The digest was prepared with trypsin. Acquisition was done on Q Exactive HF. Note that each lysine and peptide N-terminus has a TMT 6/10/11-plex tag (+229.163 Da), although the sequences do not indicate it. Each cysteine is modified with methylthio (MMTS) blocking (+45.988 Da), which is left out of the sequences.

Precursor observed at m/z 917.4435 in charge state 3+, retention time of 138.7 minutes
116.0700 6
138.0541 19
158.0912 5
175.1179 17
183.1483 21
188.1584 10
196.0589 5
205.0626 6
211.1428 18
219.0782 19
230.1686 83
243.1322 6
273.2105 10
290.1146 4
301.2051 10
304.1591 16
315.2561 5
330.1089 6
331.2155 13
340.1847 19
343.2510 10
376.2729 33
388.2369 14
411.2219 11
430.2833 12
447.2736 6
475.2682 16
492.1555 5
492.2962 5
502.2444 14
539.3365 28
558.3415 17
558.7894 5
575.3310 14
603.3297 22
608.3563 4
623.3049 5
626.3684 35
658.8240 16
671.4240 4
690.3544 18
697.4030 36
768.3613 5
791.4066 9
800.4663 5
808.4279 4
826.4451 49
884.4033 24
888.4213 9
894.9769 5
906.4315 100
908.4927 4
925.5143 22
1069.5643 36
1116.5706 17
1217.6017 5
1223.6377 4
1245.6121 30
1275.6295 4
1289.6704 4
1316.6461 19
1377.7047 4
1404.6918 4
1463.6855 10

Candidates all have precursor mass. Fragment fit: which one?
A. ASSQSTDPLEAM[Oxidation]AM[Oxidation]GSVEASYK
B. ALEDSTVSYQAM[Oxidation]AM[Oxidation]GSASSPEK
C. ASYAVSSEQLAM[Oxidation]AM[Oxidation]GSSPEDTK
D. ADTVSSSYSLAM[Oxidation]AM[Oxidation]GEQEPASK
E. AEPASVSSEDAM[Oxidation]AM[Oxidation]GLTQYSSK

Candidate A: ASSQSTDPLEAM[Oxidation]AM[Oxidation]GSVEASYK. How many b and y ions match? 18 for A, 2 for B, 4 for C, 2 for D and 2 for E.

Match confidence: very high, 99%
Peak annotations:
* 183.1483 = internal PL-CO
* 205.0626 = internal M[Oxidation]G
* 211.1428 = internal PL
* 219.0782 = internal AM[Oxidation]
* 230.1686 = intact tag
* 243.1322 = internal LE
* 273.2105 = a(1)
* 290.1146 = internal AM[Oxidation]A
* 301.2051 = b(1)
* 340.1847 = internal PLE
* 376.2729 = y(1)
* 388.2369 = b(2)
* 411.2219 = internal PLEA
* 447.2736 = a(3)
* 475.2682 = b(3)
* 539.3365 = y(2)
* 575.3310 = a(4)
* 603.3297 = b(4)
* 608.3563 = y(3)-H2O
* 626.3684 = y(3)
* 690.3544 = b(5)
* 697.4030 = y(4)
* 791.4066 = b(6)
* 808.4279 = y(5)-H2O
* 826.4451 = y(5)
* 888.4213 = b(7)-H2O
* 906.4315 = b(7)
* 908.4927 = y(6)-NH3
* 925.5143 = y(6)
* 1069.5643 = y(8)
* 1116.5706 = b(9)
* 1223.6377 = y(10)-CH4SO
* 1245.6121 = b(10)
* 1316.6461 = b(11)
* 1463.6855 = b(12)